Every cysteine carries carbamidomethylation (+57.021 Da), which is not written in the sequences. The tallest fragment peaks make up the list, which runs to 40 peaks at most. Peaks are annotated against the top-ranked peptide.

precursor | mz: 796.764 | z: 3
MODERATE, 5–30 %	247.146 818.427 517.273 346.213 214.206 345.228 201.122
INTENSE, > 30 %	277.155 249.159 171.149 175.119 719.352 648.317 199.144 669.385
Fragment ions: 171.149 = a2; 175.119 = y1; 199.144 = b2; 247.146 = internal VF; 345.228 = y3; 346.213 = b3; 517.273 = y5; 648.317 = y6; 719.352 = y7; 818.427 = y8
Peptide: VVFATPRPILEEAFVAMGDAVR
Posterior probability: 0.90
PTMs: none
Formula: C109H174N28O30S
Calculated monoisotopic mass: 2387.2671 Da
Matched intensity: 63%
Bonds covered: 8 of 21
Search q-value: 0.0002
Neutral mass: 2387.270 Da
Residues the ladder does not order: A4-F14, G18-D19, A20-V21

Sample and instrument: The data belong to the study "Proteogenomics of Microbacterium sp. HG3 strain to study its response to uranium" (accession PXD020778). The material is from Microbacterium sp. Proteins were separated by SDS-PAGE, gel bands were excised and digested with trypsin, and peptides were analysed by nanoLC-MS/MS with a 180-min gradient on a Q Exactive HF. Sample conditions: strain: HG3. Digested with trypsin. The instrument in this experiment was Q Exactive HF.